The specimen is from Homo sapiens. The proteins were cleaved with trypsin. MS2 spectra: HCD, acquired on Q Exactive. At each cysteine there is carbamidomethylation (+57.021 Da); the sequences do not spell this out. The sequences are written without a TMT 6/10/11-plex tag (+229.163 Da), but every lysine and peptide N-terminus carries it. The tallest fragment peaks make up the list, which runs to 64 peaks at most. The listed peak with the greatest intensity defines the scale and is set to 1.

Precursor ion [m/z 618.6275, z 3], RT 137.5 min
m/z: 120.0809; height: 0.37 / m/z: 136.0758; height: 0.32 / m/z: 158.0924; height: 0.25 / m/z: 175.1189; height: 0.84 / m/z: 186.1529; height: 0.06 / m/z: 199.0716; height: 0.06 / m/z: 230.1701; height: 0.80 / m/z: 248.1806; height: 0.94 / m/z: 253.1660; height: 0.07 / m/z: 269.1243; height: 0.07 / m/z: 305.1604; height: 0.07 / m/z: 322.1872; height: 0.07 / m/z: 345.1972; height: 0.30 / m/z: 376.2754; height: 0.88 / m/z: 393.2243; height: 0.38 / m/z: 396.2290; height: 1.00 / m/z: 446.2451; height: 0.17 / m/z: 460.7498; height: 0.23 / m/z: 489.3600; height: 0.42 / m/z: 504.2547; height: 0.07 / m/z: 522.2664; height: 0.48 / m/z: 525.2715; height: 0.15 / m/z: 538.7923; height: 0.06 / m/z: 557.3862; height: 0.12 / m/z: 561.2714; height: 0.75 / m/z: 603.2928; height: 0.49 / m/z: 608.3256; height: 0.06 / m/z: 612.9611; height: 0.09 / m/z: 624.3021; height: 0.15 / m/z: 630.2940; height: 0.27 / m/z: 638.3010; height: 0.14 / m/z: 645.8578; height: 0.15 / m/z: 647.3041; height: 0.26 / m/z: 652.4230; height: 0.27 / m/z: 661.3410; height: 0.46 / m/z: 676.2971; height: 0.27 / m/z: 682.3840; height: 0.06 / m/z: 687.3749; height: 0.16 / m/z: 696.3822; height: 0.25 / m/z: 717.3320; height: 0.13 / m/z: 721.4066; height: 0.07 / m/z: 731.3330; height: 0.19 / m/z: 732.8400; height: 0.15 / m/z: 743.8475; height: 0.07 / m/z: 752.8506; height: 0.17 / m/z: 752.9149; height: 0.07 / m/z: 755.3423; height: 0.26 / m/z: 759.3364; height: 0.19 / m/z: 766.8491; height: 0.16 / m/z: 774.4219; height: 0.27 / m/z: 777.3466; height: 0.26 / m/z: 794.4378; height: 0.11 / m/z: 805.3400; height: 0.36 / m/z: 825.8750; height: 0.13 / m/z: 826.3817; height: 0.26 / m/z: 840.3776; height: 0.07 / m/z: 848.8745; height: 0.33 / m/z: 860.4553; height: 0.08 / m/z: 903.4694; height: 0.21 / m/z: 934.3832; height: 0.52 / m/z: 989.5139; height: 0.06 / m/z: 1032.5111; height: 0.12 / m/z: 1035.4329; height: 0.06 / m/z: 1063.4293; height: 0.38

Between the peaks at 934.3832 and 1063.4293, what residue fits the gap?
That is a gap of 129.0461, so it matches glutamate (E) (residue mass 129.0426).

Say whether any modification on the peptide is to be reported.
Yes. To report: formylation on S4.

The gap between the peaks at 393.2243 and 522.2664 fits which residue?
Observed 129.0421, residue mass 129.0426, matched to glutamate (E).

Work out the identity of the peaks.
y1 +R 175.1189 | y2 +F 322.1872 | y3 +A 393.2243 | y4 +E 522.2664 | y6++ +IR 396.2290 | y7++ +E 460.7498 | y8++ +E 525.2715 | y10++ +S(fo)E 647.3041 | y12++ +TD 755.3423 | b1 +D 345.1972 | b2 +T 446.2451 | b3 +D 561.2714 | b4 +S(fo) 676.2971 | b5 +E 805.3400 | b6 +E 934.3832 | b7 +E 1063.4293 | b10++ +IRE 731.3330 | b11++ +A 766.8491 | b12++ +F 840.3776 | y1-NH3 158.0924 | y2-NH3 305.1604 | y4-H2O 504.2547 | y5-NH3 661.3410 | y6-NH3 774.4219 | y7-NH3 903.4694 | y8-NH3 1032.5111 | y10-H2O++ 638.3010 | a5 777.3466 | a7 1035.4329 | immonium F 120.0809 | tag ion 230.1701

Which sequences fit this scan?
1) DTDS(fo)EEEIREAFR (high, 85%)
2) another sequence or form (very low, 15%)

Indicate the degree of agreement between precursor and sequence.
Theoretical m/z = 618.6287, thus error = -1.9 ppm.

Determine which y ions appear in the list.
y1, y2, y3, y4, y6, y7, y8, y10 and y12.